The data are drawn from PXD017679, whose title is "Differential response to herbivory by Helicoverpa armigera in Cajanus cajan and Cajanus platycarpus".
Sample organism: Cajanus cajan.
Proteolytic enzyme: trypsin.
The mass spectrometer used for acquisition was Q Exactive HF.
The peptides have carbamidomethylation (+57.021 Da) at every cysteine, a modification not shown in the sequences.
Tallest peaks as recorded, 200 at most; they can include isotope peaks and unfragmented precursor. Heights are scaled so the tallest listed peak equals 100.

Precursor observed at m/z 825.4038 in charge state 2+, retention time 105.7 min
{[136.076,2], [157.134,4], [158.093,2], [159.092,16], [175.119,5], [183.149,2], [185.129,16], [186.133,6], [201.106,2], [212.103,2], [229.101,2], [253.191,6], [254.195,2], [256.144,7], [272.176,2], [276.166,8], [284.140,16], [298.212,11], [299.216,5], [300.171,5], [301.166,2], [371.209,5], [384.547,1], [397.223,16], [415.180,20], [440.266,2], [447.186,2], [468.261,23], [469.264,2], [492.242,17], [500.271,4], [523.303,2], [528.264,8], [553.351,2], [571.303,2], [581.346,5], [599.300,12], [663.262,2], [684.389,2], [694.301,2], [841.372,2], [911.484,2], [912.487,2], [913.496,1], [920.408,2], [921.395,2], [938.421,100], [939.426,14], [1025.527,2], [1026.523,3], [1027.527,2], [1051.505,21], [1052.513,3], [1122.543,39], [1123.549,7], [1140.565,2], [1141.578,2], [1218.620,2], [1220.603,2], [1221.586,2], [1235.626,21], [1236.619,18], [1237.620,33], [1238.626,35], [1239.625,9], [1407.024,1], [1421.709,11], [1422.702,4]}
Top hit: MPWLAIPFSDSETR [99%]
Elemental formula: C75H112N18O22S; Calculated monoisotopic mass: 1648.7919 Da; Matched intensity: 80%; Backbone bonds with an ion: 10 of 13; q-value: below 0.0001; Source protein: protein-disulfide reductase (KK1_001121, A0A151SJE2); Position in protein: 94-107; Observed mass: 1648.793 Da; Residues the ladder does not order: M1-P2, S9-D10, S11-E12
Fragment annotation: y8 (938.421) | y10 (1122.543) | internal-PWLA (468.261) | y11 (1235.626) | y9 (1051.505) | b3 (415.180) | y11 isotope (1236.619) | y4 (492.242) | internal-PWL (397.223) | immonium W (159.092) | internal-LA (185.129) | internal-PW (284.140) | y8 isotope (939.426) | b5 (599.300) | y12 (1421.709) | internal-LAI (298.212) | y2 (276.166) | b4 (528.264) | internal-PW-CO (256.144) | y10 isotope (1123.549) | internal-LA isotope (186.133) | internal-WL (300.171) | internal-WLA (371.209) | y1 (175.119) | internal-PWLAI (581.346) | internal-LA-CO (157.134) | y12 isotope (1422.702) | a4 (500.271) | b9-H2O isotope (1026.523) | y9 isotope (1052.513) | a5 (571.303) | b10-H2O (1140.565) | b9-H2O 2nd isotope (1027.527) | b9-H2O (1025.527) | y8-NH3 (921.395) | y8-H2O (920.408) | b10-H2O isotope (1141.578) | internal-WL-CO (272.176) | internal-PFSDSE (663.262) | internal-PWLA isotope (469.264) | a2 (201.106) | b2 (229.101) | internal-PFSD (447.186) | y1-NH3 (158.093) | y7 (841.372) | y6 (694.301)